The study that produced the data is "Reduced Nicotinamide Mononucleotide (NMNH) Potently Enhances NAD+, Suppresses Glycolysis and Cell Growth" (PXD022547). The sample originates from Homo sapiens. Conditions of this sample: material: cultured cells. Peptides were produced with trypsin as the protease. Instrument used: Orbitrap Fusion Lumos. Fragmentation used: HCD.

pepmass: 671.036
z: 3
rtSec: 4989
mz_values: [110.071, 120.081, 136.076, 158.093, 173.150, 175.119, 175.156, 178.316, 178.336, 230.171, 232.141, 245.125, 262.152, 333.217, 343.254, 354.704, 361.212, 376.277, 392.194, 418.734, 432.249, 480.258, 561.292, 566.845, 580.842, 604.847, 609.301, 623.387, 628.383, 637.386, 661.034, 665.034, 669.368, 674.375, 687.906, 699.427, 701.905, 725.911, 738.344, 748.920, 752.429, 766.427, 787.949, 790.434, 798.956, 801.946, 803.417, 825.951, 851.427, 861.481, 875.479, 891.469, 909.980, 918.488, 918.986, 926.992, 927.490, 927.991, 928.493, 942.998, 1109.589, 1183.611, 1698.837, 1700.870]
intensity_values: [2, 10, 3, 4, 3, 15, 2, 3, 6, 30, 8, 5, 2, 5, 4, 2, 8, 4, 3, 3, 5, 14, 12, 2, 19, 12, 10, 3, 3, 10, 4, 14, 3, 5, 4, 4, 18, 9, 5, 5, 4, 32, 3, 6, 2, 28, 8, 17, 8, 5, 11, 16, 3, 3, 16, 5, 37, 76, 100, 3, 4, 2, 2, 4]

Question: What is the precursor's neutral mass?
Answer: Using (m/z − 1.00728) × 3, the mass is 2010.086 Da.

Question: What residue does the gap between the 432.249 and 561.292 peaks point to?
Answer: The peaks are 129.043 apart, matching glutamate (E) with residue mass 129.043.

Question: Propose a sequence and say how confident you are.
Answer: [+229.1629]-MAELEK[+229.1629]LEEAFSR
Certainty: very strong

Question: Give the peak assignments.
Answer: 766.427 b9²⁺, 230.171 tag ion, 801.946 b10²⁺, 580.842 b6²⁺, 701.905 b8²⁺, 825.951 y12²⁺, 175.119 y1, 480.258 y4, 665.034 precursor-H2O³⁺, 561.292 b3, 604.847 y8²⁺, 875.479 b11²⁺, 120.081 immonium F, 609.301 y5, 637.386 b7²⁺, 725.911 y10²⁺, 851.427 y7, 803.417 b5, 361.212 b1, 790.434 y11²⁺, 674.375 b4, 333.217 a1, 738.344 y6, 245.125 y2-NH3, 432.249 b2, 158.093 y1-NH3, 669.368 y9²⁺, 628.383 b7-H2O²⁺, 392.194 y3-NH3, 262.152 y2

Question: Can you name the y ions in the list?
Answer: y1, y2, y4, y5, y6, y7, y8, y9, y10, y11 and y12.

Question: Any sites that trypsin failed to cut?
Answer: Cleavage did not occur after K6; the total is 1.